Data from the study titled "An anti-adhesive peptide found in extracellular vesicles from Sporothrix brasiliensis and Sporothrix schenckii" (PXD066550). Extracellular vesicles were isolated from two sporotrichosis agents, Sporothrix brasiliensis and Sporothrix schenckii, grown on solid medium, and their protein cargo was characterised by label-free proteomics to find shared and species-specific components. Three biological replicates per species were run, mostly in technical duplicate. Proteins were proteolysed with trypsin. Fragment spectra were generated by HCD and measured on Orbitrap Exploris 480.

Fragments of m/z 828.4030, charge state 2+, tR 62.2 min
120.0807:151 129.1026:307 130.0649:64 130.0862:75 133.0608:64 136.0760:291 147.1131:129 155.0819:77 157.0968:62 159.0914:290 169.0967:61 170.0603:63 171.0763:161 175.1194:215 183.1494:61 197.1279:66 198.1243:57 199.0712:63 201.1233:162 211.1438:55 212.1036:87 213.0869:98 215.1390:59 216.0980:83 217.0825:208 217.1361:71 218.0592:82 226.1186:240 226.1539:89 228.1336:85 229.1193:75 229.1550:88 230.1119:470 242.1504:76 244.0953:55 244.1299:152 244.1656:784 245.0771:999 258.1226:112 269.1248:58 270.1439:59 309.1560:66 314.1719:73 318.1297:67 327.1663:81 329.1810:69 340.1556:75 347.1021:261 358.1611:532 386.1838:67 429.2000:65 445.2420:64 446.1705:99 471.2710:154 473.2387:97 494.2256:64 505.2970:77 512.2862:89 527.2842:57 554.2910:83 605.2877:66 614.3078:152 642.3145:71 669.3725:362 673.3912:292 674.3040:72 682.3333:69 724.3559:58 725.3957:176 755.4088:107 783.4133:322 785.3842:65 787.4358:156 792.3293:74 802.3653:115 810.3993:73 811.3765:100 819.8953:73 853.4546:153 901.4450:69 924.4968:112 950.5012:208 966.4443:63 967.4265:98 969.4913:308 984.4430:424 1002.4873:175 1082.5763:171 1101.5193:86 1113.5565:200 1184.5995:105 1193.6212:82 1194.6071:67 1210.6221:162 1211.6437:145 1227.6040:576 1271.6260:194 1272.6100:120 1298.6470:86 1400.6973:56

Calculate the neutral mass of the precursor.
With 1.00728 as the proton mass, (m/z − 1.00728) × 2 = 1654.791 Da.

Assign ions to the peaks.
| m/z | ion |
|---|---|
| 175.1194 | y1 |
| 471.2710 | y4 |
| 669.3725 | y6 |
| 783.4133 | y7 |
| 969.4913 | y8 |
| 1082.5763 | y9 |
| 218.0592 | b2 |
| 347.1021 | b3 |
| 446.1705 | b4 |
| 819.8953 | p-NH3²⁺ |
| 159.0914 | immonium W |

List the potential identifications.
C[+57.0215]GEVQLWNPTPAQR
Match confidence: high

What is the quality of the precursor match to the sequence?
The error is +1.7 ppm relative to the theoretical m/z of 828.4016.

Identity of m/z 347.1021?
m/z 347.1021 = b3; the first 3 residues (CGE), charge 1+.